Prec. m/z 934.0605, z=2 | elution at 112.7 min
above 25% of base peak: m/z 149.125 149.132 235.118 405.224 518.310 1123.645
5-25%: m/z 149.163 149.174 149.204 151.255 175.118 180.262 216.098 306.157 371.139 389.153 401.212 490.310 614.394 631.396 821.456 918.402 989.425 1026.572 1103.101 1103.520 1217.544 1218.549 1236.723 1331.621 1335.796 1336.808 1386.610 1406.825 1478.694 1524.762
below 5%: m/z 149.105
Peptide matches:
1. LIPHAVLPPTVDVVALGR, 90%
PTMs: none | Molecular formula: C87H147N23O22 | Precursor error: -1.4 ppm | Bond coverage: 6 of 17 | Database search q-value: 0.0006 | Protein match: NHS-like protein 3 (NHSL3, Q9P206) | Protein positions: 295-312 | Protein's organism: Homo sapiens | Neutral mass: 1866.106 Da
Identified fragments:
  175.118 y1
  306.157 internal PHA
  405.224 internal PHAV
  518.310 internal PHAVL
  614.394 y6
  631.396 b6
  1123.645 y11
  1236.723 y12
  1335.796 y13
  1336.808 y13 M+1
  1406.825 y14

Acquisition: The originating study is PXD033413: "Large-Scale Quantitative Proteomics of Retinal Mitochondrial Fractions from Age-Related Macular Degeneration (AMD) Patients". The sample is from Homo sapiens. Sample details: material: retinal pigment epithelium, organelle-enriched fraction; clinical group: no AMD (Minnesota Grading System stage 1). The proteins had been digested by trypsin. Tandem mass spectra were obtained on Orbitrap Fusion Lumos.